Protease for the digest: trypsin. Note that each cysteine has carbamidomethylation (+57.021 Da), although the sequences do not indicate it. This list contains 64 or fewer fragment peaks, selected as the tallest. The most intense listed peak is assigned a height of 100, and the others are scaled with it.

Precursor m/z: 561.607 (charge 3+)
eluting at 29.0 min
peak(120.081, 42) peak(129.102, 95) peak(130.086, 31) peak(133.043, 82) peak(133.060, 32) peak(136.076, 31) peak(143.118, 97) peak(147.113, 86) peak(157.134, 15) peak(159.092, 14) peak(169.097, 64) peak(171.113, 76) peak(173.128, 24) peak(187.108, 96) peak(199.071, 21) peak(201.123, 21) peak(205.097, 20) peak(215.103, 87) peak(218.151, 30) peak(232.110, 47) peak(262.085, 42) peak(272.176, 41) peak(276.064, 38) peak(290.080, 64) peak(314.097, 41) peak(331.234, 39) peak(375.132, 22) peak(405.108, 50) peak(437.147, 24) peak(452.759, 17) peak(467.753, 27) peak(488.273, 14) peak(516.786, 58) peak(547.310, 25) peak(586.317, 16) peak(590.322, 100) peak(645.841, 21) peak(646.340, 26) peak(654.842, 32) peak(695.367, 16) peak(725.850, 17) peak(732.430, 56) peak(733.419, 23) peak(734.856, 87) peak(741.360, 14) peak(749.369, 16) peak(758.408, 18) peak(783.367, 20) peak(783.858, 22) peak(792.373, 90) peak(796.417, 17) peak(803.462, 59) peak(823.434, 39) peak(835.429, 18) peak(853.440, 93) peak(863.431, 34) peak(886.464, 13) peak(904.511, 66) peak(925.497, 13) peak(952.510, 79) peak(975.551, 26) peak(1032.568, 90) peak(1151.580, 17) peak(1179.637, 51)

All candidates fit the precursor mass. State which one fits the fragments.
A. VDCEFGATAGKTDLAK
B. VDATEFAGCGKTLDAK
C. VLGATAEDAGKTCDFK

Answer: A (VDCEFGATAGKTDLAK). The b and y ions that match come to 19 for A, 7 for B and 2 for C.

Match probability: 99%
Peak identities: {"147.113": "y1", "218.151": "y2", "331.234": "y3", "547.310": "y5", "732.430": "y7", "803.462": "y8", "904.511": "y9", "452.759": "y9^2", "975.551": "y10", "488.273": "y10^2", "1032.568": "y11", "516.786": "y11^2", "1179.637": "y12", "590.322": "y12^2", "654.842": "y13^2", "734.856": "y14^2", "792.373": "y15^2", "215.103": "b2", "375.132": "b3", "129.102": "y1-H2O", "130.086": "y1-NH3", "201.123": "y2-NH3", "645.841": "y13-H2O^2", "725.850": "y14-H2O^2", "783.367": "y15-H2O^2", "783.858": "y15-NH3^2", "187.108": "a2", "205.097": "int FG", "262.085": "int CE-CO", "276.064": "int DC", "290.080": "int CE", "405.108": "int DCE", "437.147": "int CEF", "120.081": "imm(F)", "133.043": "imm(C(cam))", "646.340": "y13-H2O^2 M+1"}